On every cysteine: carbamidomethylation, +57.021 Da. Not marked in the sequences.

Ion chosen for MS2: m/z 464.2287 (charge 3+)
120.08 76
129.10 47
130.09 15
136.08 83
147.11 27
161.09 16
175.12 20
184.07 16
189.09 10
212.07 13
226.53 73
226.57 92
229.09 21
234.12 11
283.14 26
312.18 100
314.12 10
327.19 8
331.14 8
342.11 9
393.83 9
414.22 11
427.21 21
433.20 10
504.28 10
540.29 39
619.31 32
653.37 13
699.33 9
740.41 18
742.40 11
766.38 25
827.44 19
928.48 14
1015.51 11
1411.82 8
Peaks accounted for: y1 +R 175.12, y2 +H 312.18, y3 +D 427.21, y4 +I 540.29, y5 +L 653.37, y5 2+ 327.19, y6 +S 740.41, y7 +S 827.44, y7 2+ 414.22, y8 +T 928.48, y9 +S 1015.51, b2 +NN 229.09, b2-NH3 212.07, int(ST-CO) 161.09, int(ST) 189.09, imm. F 120.08
Sequence: NNFSTSSLIDHR
Posterior probability: 0.99
Also possible: nothing close
PTMs: none; Formula: C58H91N19O21; Mass error: +0.4 ppm; Intensity explained: 44%; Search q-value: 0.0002; Precursor neutral mass: 1389.664 Da

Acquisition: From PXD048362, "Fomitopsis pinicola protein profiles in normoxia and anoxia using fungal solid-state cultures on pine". Organism(s): Fomitopsis pinicola. The proteins underwent trypsin digestion. Acquisition instrument: Orbitrap Exploris 480.